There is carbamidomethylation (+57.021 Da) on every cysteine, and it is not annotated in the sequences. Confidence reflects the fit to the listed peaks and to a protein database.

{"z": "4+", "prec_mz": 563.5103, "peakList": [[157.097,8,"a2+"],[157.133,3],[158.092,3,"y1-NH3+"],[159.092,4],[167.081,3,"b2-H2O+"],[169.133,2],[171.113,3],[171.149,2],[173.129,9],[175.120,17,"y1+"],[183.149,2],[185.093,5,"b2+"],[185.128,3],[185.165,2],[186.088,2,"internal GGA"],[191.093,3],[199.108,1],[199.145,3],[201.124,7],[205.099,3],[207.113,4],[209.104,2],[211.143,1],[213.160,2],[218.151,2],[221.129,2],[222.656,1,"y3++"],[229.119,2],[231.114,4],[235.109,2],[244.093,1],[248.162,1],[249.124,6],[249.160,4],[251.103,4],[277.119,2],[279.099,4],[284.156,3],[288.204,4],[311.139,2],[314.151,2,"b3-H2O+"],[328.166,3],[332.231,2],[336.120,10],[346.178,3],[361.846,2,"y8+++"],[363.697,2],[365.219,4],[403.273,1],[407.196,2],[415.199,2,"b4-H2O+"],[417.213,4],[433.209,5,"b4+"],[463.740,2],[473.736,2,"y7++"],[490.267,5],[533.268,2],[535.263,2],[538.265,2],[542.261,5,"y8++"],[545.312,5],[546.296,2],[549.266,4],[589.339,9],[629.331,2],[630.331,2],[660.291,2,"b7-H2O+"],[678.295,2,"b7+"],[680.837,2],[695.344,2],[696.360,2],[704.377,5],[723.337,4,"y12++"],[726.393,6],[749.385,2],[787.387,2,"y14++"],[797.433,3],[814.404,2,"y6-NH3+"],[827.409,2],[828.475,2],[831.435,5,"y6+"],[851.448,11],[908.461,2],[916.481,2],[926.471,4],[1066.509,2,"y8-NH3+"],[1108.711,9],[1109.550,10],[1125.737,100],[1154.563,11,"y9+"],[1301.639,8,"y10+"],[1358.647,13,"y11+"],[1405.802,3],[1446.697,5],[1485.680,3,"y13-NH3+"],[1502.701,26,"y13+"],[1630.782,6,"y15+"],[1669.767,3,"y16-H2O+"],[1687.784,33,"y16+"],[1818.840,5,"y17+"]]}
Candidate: PSFTMGGAGSGFAHDEEELRR, 0.99
Chemical formula: C95H143N29O33S; Calculated mass: 2250.0124 Da; Error: -0.1 ppm; Matched intensity: 35%; Bond coverage: 15 of 20; Protein: Carbamoyl phosphate synthase large chain (carB, A0ABY3ZFN0); Position in protein: 176-196; Precursor neutral mass: 2250.012 Da

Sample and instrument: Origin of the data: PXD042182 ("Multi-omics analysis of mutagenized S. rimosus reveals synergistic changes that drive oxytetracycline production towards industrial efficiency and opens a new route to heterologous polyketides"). The sample is from Streptomyces rimosus subsp. rimosus. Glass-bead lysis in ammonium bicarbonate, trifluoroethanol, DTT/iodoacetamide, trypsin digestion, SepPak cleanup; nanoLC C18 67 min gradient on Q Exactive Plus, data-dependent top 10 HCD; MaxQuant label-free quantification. The sample: material: cells. Protease used: trypsin. These are deconvoluted peaks, so an ion of higher charge, the precursor included, can appear at its 1+ m/z.